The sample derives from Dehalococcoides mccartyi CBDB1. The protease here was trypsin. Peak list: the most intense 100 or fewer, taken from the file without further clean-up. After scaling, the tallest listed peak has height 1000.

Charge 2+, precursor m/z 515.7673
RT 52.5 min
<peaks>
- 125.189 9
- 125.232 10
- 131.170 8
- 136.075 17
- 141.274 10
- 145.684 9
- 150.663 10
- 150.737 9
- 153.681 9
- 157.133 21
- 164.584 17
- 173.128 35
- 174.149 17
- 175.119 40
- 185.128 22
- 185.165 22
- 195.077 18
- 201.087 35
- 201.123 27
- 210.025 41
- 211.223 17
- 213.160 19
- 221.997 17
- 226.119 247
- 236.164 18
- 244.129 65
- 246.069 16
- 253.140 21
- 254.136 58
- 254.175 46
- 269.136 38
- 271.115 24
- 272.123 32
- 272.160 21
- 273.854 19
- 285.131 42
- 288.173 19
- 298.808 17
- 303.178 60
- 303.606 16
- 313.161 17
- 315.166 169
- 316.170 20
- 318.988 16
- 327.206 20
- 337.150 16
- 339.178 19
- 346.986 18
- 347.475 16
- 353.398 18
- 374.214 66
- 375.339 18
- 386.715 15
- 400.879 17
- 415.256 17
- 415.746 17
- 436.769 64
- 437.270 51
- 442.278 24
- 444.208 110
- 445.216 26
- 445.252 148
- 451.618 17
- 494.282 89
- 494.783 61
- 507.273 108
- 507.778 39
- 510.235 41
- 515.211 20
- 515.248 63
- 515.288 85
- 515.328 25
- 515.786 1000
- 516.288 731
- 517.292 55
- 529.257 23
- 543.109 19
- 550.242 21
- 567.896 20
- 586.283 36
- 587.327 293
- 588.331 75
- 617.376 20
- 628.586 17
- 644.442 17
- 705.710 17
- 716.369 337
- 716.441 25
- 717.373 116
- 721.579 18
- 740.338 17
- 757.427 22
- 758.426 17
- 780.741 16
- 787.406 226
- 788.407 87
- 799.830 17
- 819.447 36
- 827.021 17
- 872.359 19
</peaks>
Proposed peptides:
#1 (carb)-SLAEAAAAGAR | strong
Mods: carbamylation on the N-terminus
Theoretical neutral mass: 1029.5203 Da
Precursor error: -0.3 ppm
Matched intensity: 37%
Bond coverage: 7 of 10
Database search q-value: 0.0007
Protein match: Flavodoxin (cbdbA1610, A0A916KNH8)
Species: Dehalococcoides mccartyi
Order taken from the database: S1-L2, G9-A10
Assigned peaks:
716.37,y8
587.33,y7
226.12,b2-H2O
787.41,y9
315.17,b3
445.25,y5
717.37,y8 isotope
444.21,b4
788.41,y9 isotope
588.33,y7 isotope
374.21,y4
244.13,b2
303.18,y3
175.12,y1
586.28,b6
201.09,int(AE)
272.12,int(AEA)
445.22,b4 isotope
185.13,int(LA)
157.13,int(LA-CO)
316.17,b3 isotope